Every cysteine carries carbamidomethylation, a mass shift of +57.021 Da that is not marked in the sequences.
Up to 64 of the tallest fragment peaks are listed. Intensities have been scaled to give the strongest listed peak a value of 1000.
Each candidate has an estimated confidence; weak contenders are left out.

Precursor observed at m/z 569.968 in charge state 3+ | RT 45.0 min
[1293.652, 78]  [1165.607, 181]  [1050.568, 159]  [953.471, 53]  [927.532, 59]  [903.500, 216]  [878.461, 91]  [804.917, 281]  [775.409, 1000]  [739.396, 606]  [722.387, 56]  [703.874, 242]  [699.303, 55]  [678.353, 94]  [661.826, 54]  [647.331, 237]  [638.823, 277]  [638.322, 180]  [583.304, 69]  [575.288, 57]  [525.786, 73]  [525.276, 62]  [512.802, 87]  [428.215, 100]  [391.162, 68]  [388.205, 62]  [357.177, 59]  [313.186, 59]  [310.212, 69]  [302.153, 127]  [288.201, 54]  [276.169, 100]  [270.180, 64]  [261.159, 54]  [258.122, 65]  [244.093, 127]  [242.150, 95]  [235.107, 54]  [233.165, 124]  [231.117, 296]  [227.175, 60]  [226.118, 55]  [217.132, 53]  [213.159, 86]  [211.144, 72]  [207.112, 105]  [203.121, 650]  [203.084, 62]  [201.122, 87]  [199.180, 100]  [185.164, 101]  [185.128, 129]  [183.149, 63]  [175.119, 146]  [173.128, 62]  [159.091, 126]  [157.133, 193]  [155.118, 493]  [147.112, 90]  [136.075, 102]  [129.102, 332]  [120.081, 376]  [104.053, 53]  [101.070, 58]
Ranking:
  VMAIQDFKPFENLR 0.99
Chemical formula: C78H122N20O21S; Calculated mass: 1706.8814 Da; Backbone bonds with an ion: 11 of 13; Measured neutral mass: 1706.882 Da; Stretches of unproven order: F10-N12
Ions assigned:
775.409  y6
203.121  a2
739.396  y12²⁺
120.081  Imm-F
231.117  b2
804.917  y13²⁺
638.823  y10-NH3²⁺
703.874  y11²⁺
647.331  y10²⁺
903.500  y7
157.133  int AI-CO
1165.607  y9
638.322  y10-H2O²⁺
1050.568  y8
175.119  y1
185.128  int AI
244.093  int QD
302.153  b3
276.169  int FK
428.215  int AIQD
242.150  int IQ
678.353  y5
1293.652  y10
525.786  y8²⁺
583.304  y9²⁺
391.162  int QDF
388.205  y6²⁺
203.084  int MA
525.276  b5-H2O
357.177  int IQD
313.186  int AIQ
101.070  Imm-Q
288.201  y2
104.053  Imm-M

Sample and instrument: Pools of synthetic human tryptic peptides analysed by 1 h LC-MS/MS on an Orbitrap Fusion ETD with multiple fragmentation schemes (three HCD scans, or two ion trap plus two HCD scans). Conditions of this sample: run type: standard. The data were collected using HCD fragmentation. Source: synthetic peptides.